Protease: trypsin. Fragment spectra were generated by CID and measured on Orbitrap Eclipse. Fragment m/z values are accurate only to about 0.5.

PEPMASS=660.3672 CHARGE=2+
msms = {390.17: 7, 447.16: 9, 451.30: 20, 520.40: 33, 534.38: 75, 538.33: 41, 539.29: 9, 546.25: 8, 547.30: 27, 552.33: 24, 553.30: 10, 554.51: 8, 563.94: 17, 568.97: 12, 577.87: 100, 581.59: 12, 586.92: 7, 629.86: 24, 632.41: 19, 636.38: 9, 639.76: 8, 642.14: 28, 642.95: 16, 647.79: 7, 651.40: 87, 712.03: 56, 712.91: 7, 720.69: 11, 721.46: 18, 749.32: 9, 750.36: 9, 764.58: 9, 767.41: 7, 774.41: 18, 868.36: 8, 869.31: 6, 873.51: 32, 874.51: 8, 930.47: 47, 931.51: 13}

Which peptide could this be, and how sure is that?
1. [+304.2071]-EIINVGHSF [99%]

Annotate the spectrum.
y3 at 390.17 | y4 at 447.16 | b7 2+ at 534.38 | y5 at 546.25 | b2 at 547.30 | b8 2+ at 577.87 | a3 at 632.41 | p-H2O 2+ at 651.40 | b4 at 774.41 | y8-H2O at 868.36 | b5 at 873.51 | b5 M+1 at 874.51 | b6 at 930.47 | b6 M+1 at 931.51

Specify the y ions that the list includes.
y3, y4 and y5.

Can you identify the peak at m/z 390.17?
The signal at m/z 390.17 is annotated y3: the last 3 residues (HSF), charge 1+.

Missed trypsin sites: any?
Missed cleavages: none.

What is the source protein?
Carbonic anhydrase 1 (CA1, P00915), residues 59 to 67.